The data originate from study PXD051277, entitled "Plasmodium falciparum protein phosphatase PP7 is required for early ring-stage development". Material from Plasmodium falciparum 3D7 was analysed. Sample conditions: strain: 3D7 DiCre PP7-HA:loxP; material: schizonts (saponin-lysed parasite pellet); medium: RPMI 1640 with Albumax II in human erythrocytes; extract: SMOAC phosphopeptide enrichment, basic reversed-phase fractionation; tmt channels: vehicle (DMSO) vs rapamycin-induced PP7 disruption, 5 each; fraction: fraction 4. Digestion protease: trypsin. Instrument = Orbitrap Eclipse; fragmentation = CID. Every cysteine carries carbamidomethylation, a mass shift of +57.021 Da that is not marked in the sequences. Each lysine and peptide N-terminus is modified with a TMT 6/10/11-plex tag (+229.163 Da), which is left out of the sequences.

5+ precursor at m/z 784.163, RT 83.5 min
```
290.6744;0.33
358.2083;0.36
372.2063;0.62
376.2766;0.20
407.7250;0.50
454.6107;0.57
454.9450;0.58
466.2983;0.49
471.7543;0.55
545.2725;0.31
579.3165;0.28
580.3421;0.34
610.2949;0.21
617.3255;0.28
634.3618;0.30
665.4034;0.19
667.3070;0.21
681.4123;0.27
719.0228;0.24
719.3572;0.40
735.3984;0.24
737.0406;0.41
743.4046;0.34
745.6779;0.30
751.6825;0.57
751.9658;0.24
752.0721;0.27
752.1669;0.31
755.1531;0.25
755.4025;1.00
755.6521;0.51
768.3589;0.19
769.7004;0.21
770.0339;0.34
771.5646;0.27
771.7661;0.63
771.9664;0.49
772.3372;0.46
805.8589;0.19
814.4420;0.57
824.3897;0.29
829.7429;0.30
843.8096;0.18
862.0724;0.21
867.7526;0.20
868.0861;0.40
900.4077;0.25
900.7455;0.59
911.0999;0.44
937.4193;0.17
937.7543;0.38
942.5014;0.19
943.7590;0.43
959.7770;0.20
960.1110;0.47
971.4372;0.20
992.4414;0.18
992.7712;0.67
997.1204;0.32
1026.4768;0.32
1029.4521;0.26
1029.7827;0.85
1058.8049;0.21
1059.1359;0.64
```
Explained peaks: 376.2766 [y1 +K]; 634.3618 [y3 +EE]; 681.4123 [y7^2+]; 454.6107 [y7^3+]; 617.3255 [y11^3+]; 769.7004 [y14^3+ +FET(+79.97)]; 862.0724 [y16^3+ +NY]; 900.4077 [y17^3+ +D]; 992.4414 [y19^3+ +M(+15.99)E]; 1058.8049 [y21^3+ +AQ]; 466.2983 [b2 +VH]; 580.3421 [b3 +N]; 290.6744 [b3^2+]; 743.4046 [b4 +Y]; 372.2063 [b4^2+]; 814.4420 [b5 +A]; 407.7250 [b5^2+]; 942.5014 [b6 +Q]; 471.7543 [b6^2+]; 545.2725 [b7^2+ +M(+15.99)]; 667.3070 [b9^2+ +ED]; 805.8589 [b11^2+ +NY]; 454.9450 [y7^3+ isotope]; 770.0339 [y14^3+ isotope]; 900.7455 [y17^3+ isotope]; 1059.1359 [y21^3+ isotope]
Match: VHNYAQM(+15.99)EDNYFET(+79.97)DEEDKRVDEEK - 0.85; VHNYAQM(+15.99)EDNY(+79.97)FETDEEDKRVDEEK - 0.10
Modifications: oxidation on M7 and phosphorylation on T14
Elemental formula: C156[13C]12H254N38[15N]3O62PS
Calculated monoisotopic mass: 3915.7755 Da
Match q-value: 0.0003
Protein's organism: Plasmodium falciparum
Neutral mass: 3915.779 Da
Order not fixed by the main ion series: V1-H2, N10-Y11, F12-T14, D15-D18, K19-D22